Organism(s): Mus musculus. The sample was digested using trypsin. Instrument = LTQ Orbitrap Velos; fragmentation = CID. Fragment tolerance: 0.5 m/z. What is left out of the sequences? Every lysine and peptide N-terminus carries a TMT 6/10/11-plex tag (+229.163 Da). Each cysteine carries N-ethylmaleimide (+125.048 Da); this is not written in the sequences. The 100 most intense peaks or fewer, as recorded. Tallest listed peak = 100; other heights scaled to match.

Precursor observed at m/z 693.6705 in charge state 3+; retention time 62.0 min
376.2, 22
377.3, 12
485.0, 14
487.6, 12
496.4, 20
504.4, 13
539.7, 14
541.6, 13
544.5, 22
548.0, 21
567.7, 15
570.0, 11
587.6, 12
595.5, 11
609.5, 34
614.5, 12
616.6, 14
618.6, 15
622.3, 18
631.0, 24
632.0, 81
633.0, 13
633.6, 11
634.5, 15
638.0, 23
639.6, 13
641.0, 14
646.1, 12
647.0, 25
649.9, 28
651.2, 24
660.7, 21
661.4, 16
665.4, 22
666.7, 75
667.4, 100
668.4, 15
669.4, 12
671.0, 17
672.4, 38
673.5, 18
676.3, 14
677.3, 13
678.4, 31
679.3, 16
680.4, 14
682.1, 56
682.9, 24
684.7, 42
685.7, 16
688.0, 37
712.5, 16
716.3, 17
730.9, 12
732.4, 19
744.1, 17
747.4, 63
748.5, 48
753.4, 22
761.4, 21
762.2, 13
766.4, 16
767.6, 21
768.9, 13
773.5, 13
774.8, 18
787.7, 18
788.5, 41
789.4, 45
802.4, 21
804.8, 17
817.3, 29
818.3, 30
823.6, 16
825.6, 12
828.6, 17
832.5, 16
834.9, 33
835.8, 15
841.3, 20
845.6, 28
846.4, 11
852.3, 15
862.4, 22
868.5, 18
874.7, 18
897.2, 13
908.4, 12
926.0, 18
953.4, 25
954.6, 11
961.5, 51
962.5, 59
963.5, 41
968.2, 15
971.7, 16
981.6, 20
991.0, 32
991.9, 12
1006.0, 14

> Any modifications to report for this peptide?
Modifications to report: none.

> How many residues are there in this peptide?
Number of residues: 15.

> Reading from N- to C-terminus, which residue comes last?
R = arginine.

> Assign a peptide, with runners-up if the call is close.
CMLDRDEDMLITGGR
Conf.: 0.98

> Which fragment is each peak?
747.4  y(7)
862.4  y(8)
496.4  y(9) 2+
632.0  y(11) 2+
817.3  b(4)
609.5  b(7) 2+
666.7  b(8) 2+
732.4  b(9) 2+
845.6  b(11) 2+
688.0  precursor-H2O 3+

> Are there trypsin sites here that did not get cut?
1 skipped, after R5.